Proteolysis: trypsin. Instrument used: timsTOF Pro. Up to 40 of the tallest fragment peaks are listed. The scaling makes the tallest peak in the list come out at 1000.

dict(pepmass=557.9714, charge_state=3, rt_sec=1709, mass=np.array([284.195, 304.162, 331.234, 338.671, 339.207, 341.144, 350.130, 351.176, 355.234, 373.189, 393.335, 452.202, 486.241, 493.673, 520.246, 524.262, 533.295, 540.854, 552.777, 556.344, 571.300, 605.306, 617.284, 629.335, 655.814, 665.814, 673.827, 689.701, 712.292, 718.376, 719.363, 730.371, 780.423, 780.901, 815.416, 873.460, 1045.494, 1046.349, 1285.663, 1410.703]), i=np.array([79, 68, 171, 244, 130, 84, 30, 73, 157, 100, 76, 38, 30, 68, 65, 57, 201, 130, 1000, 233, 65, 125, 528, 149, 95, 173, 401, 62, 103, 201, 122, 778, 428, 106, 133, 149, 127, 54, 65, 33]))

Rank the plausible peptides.
LVILEGELERSEER (good); LVIIEGDLERTEER (speculative)
Different peptides fit this precursor.

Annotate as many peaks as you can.
552.777 = y9²⁺, 730.371 = y12²⁺, 617.284 = y10²⁺, 673.827 = y11²⁺, 338.671 = y5²⁺, 304.162 = y2, 520.246 = y4, 524.262 = y8²⁺

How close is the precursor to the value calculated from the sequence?
The error is +5.1 ppm, given a calculated m/z of 557.9686.

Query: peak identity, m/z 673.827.
The identity of the m/z 673.827 peak is y11²⁺: the last 11 residues (LEGELERSEER), charge 2+.